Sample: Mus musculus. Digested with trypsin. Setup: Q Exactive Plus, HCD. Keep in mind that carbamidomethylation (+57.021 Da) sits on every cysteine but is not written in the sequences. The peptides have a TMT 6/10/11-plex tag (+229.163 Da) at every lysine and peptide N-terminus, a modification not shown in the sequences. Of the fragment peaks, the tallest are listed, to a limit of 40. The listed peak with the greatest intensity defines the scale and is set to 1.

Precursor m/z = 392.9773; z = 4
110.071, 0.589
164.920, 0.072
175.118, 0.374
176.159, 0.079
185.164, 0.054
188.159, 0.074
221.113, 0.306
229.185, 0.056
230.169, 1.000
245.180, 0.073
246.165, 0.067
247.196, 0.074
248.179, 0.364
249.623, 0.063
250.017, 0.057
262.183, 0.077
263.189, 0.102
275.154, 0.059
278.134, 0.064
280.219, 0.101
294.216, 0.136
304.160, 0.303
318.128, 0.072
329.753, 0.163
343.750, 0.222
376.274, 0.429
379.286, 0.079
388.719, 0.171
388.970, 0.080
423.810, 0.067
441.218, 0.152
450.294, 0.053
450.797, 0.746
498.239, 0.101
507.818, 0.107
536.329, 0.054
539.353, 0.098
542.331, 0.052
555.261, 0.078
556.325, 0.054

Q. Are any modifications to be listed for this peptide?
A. Nope.

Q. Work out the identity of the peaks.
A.
intact tag 230.169
b4^2+ 450.797
immonium H 110.071
y1 175.118
y3^2+ 221.113
y2 304.160
b2^2+ 343.750
parent-17^4+ 388.719
y3 441.218
b1^2+ 294.216
b5^2+ 507.818
y4 498.239
parent-17^4+ isotope 388.970
y5 555.261
y5^2+ 278.134
y4^2+ 249.623
b7-17^2+ 556.325
b6^2+ 536.329

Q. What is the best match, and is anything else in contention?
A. KVVDNGGHER
How sure: 0.99
Other candidates: none

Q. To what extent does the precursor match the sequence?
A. From the calculated m/z, 392.9782, an error of -2.3 ppm follows.

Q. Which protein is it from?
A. Transcriptional regulator ATRX (Atrx, Q61687), residues 837 to 846.

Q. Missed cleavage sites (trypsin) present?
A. 1; cleavage was missed after K1.

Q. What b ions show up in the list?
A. b1, b2, b4, b5 and b6.